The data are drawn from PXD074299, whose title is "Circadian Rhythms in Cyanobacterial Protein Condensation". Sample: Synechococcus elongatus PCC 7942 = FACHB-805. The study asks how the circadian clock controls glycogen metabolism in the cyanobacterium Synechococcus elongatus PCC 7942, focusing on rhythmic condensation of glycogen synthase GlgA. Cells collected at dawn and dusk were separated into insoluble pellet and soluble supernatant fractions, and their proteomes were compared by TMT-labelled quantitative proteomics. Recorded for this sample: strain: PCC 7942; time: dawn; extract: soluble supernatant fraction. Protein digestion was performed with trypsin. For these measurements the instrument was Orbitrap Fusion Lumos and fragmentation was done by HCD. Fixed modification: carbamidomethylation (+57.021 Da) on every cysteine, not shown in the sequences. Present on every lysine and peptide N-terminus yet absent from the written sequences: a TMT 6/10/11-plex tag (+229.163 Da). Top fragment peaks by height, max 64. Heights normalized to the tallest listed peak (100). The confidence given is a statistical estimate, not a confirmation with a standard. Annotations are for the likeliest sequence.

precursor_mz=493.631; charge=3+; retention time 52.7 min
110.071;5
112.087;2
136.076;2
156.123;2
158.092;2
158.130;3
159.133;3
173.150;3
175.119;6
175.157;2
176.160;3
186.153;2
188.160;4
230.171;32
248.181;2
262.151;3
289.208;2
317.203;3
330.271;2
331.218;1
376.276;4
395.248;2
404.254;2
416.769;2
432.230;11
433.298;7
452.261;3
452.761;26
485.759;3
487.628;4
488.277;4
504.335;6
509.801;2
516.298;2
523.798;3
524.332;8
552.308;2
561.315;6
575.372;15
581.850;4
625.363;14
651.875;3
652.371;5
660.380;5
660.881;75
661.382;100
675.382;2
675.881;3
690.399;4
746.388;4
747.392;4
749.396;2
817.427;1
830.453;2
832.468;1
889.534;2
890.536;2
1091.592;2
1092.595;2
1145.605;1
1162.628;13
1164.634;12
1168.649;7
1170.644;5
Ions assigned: 230.171 intact tag; 289.208 a1; 317.203 b1; 376.276 y1; 395.248 b3^2; 432.230 b2; 433.298 y2; 452.761 b4^2; 487.628 parent-18^3; 488.277 b5^2; 504.335 y3; 523.798 b6^2; 524.332 y6^2; 552.308 b7^2; 575.372 y4; 581.850 y7^2; 690.399 y5
Sequence: SDKDAAGK
Certainty: 99%
Modifications: only the fixed ones
Chemical formula: C55[13C]12H114N13[15N]3O20
Intensity explained: 29%
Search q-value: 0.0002
Protein: Photosystem I reaction center subunit III (psaF, P31083)
Observed mass: 1477.871 Da
Order not fixed by the main ion series: none